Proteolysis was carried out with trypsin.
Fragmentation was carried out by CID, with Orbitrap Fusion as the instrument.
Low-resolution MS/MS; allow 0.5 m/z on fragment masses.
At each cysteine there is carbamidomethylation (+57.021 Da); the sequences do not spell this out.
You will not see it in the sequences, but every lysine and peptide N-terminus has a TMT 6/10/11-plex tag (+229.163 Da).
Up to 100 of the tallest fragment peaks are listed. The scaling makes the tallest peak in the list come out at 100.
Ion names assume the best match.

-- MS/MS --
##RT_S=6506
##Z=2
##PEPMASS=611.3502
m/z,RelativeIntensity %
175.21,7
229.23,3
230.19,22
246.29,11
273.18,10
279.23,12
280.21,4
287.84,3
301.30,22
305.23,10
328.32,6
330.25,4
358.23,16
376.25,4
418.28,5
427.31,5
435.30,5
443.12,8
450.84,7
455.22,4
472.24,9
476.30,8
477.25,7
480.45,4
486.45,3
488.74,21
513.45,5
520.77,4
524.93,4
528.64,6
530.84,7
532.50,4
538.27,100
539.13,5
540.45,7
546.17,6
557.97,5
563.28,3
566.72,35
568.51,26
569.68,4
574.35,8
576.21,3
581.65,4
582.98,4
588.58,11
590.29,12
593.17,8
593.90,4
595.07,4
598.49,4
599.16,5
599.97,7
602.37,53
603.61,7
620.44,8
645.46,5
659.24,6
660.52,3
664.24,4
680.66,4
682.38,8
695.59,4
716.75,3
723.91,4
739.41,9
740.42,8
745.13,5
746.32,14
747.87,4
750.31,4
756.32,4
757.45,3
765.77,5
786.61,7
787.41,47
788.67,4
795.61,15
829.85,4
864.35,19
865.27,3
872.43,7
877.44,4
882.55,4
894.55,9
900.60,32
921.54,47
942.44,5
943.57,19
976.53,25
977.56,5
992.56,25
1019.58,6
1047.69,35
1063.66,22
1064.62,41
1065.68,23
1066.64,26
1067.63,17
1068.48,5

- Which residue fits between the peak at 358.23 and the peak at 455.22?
  The step is 96.99; proline (P) has residue mass 97.05 and matches it.

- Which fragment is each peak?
  787.41 b_6 | 921.54 y_8 | 1047.69 b_8 | 900.60 b_7 | 301.30 b_1 | 864.35 y_7 | 358.23 b_2 | 305.23 y_2-NH3 | 273.18 a_1 | 574.35 a_4 | 620.44 y_5 | 175.21 y_1 | 427.31 a_3 | 418.28 y_3-NH3 | 435.30 y_3 | 330.25 a_2 | 455.22 b_3 | 882.55 b_7-H2O | 563.28 y_4 | 865.27 y_7 13C

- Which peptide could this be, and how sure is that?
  {"AGPFGQIFR": "99%"}

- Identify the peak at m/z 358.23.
  The signal at m/z 358.23 corresponds to b_2, namely the first 2 residues (AG), charge 1+.

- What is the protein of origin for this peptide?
  Tubulin beta chain (PAPYR_744, A0ABQ8UUD6), residues 78 to 86; the same sequence is also encoded elsewhere (other genes: 1).